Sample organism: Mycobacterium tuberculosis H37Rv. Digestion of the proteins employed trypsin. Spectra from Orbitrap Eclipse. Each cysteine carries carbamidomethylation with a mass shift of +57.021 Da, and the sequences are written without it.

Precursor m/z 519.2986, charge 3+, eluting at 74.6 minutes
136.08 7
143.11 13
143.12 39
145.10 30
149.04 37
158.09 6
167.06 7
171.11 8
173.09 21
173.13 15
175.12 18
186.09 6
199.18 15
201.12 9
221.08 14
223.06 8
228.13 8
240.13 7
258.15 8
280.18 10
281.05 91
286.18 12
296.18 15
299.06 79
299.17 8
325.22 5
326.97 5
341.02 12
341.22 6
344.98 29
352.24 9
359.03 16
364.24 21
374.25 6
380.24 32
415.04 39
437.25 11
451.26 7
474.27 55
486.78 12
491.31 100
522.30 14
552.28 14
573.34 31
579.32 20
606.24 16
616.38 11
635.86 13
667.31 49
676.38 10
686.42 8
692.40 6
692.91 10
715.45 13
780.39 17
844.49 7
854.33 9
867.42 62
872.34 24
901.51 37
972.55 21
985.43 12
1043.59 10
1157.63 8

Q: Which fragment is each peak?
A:
| m/z | ion |
|---|---|
| 175.12 | y1 |
| 374.25 | y3 |
| 616.38 | y5 |
| 715.45 | y6 |
| 844.49 | y7 |
| 901.51 | y8 |
| 451.26 | y8++ |
| 972.55 | y9 |
| 486.78 | y9++ |
| 1043.59 | y10 |
| 522.30 | y10++ |
| 1157.63 | y11 |
| 579.32 | y11++ |
| 635.86 | y12++ |
| 692.40 | y13++ |
| 173.09 | b2 |
| 286.18 | b3 |
| 158.09 | y1-NH3 |
| 145.10 | a2 |
| 299.17 | internal-LNA |
| 341.22 | internal-LLN |
| 692.91 | y13++ 13C |

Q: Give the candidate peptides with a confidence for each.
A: TALLNAAGEVELAKR, probability 0.99
Likely interfering peptide: GLSLDDVYR/2 at m/z 519.27, with b2 171.11, b3 258.15, y3 437.25, y4 552.28, y5 667.31, y6 780.39, y7 867.42